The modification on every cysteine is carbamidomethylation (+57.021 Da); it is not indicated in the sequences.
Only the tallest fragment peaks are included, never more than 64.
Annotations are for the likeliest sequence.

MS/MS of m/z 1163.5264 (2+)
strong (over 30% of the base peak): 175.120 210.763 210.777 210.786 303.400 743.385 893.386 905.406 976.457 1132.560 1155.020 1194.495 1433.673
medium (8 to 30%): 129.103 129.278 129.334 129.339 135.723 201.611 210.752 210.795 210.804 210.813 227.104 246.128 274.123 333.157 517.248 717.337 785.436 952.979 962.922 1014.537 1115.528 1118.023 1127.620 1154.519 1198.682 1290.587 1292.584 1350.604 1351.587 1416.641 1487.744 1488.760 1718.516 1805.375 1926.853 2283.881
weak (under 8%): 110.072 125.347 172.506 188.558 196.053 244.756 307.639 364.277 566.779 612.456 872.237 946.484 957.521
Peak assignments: {"y_1 +R": 175.120, "y_8": 976.457, "y_9 +R": 1132.560, "y_9^2+": 566.779, "y_11 +WD": 1433.673, "y_11^2+": 717.337, "y_14^2+ +NFD": 905.406, "y_15^2+ +D": 962.922, "b_2 +CI": 274.123, "b_4 +KD": 517.248, "b_7 +NFD": 893.386, "b_9 +WD": 1194.495, "b_10 +R": 1350.604, "y_9-NH3": 1115.528, "y_11-NH3": 1416.641, "a_2": 246.128, "prec-H2O^2+": 1154.519, "prec-NH3^2+": 1155.020}
Best candidate: CIKDNFDWDRPSYGYFSR, probability 90%
Calculated monoisotopic mass: 2325.0273 Da | Share of listed intensity explained: 44% | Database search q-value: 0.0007 | Observed mass: 2325.038 Da | Residues the ladder does not order: C1-I2, N5-D7, W8-D9, P11-S17

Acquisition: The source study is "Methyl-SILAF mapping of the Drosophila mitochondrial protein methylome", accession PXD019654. Origin (species): Drosophila melanogaster. Peptides were produced with trypsin as the protease. Fragmentation = HCD.